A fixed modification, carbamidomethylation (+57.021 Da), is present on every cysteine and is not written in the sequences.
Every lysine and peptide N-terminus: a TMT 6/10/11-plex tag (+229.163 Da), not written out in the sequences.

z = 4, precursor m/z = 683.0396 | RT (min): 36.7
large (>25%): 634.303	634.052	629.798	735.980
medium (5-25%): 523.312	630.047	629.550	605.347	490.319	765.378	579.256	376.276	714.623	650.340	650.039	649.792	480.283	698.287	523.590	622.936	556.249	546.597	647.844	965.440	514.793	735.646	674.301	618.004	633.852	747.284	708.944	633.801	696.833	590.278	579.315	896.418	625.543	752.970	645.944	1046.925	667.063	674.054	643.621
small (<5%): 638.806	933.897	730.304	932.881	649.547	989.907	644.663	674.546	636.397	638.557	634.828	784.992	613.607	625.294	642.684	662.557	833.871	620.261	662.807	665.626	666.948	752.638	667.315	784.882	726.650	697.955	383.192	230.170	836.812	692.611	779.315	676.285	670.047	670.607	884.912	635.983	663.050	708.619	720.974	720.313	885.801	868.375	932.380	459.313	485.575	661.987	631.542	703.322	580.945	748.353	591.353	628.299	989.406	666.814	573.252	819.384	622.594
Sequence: QKEDS(+79.97)EHCNS(+79.97)MCDNK
Chance of being right: 99%
Modified residues: phosphorylation on S5 and phosphorylation on S10
Chemical formula: C94[13C]12H174N27[15N]3O43P2S3
Share of listed intensity explained: 22%
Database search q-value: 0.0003
Protein: Protein phosphatase PPM12, putative (PF3D7_0704800, Q8IC22)
Order not fixed by the main ion series: Q1-D4, S5-E6, C8-N9
Assignments:
230.170 → cleaved tag
376.276 → y1
383.192 → y4(2+)
480.283 → b4(2+)
490.319 → y2
514.793 → b5-H3PO4(2+)
556.249 → b9(3+)
579.315 → b6-H3PO4(2+)
605.347 → y3
620.261 → y8-H3PO4(2+)
628.299 → b6(2+)
647.844 → b7-H3PO4(2+)
696.833 → b7(2+)
708.944 → b12(3+)
747.284 → b13(3+)
748.353 → y4-NH3
765.378 → y4
784.882 → b9-H3PO4(2+)
833.871 → b9(2+)
836.812 → y11-H3PO4(2+)
868.375 → b10-H3PO4(2+)
885.801 → y11(2+)
896.418 → y5
933.897 → b11-H3PO4(2+)
965.440 → y6-H3PO4

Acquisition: Sample organism: Plasmodium falciparum 3D7. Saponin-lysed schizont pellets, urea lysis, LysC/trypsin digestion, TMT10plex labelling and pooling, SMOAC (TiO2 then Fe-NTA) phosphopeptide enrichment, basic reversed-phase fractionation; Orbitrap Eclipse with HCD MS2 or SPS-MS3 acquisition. Proteins were subjected to digestion with trypsin. Instrument: Orbitrap Eclipse (fragmentation by CID).